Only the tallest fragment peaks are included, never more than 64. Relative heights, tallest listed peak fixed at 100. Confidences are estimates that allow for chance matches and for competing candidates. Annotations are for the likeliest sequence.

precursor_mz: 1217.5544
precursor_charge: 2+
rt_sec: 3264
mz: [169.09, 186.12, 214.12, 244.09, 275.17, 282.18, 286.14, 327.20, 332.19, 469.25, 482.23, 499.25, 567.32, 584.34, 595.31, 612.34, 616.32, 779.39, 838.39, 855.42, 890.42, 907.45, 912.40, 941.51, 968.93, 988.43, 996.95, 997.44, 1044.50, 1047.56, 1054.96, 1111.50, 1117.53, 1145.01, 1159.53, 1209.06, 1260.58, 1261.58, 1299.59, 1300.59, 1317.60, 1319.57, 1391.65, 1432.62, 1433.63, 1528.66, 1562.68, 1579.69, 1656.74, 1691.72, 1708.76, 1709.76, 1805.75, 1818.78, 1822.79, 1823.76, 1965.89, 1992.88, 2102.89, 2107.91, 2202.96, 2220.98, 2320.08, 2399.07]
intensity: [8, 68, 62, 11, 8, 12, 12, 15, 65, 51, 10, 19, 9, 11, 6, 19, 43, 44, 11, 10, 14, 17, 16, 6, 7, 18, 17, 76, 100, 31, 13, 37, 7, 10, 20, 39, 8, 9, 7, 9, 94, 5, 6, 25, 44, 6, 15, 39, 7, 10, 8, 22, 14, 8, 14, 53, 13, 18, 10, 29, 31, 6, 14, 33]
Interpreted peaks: 186.12 a2; 214.12 b2; 244.09 internal-NE; 275.17 y3; 286.14 internal-LDG; 327.20 b3; 332.19 y4; 469.25 y5; 482.23 b5-NH3; 499.25 b5; 584.34 a6; 595.31 b6-NH3; 612.34 b6; 616.32 y6; 779.39 y7; 838.39 b8-NH3; 855.42 b8; 890.42 y8-NH3; 907.45 y8; 988.43 y18-NH3 2+; 996.95 y18 2+; 1044.50 y9; 1117.53 b10; 1159.53 y10; 1209.06 precursor-NH3 2+; 1260.58 y11; 1261.58 y11 M+1; 1299.59 y12-H2O; 1300.59 y12-NH3; 1317.60 y12; 1432.62 y13; 1433.63 y13 M+1; 1562.68 y14-NH3; 1579.69 y14; 1691.72 y15-NH3; 1708.76 y15; 1805.75 y16-NH3; 1818.78 b16; 1822.79 y16; 1965.89 b17; 1992.88 y18; 2102.89 b18; 2107.91 y19; 2202.96 y20-H2O; 2220.98 y20; 2320.08 y21
Plausible peptides:
#1 NVLDGLNEFDGTDHQYFHGGAK (0.99)
Calculated mass: 2433.0986 Da | Error: -1.8 ppm | Cleavages seen: 19 of 21 | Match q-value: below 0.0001 | Taxon: Sordaria macrospora | Neutral mass: 2433.094 Da | Residues the ladder does not order: G20-K22

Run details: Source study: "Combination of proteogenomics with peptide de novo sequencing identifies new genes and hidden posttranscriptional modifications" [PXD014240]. Biological source: Sordaria macrospora. Experimental condition: strain: R19027 (wild type); genotype: wild type; genome: PRJNA391581; material: mycelium; time: 7 days; medium: BMM liquid medium; method: trypsin digestion, pH 8. Enzymatic digestion was performed using trypsin.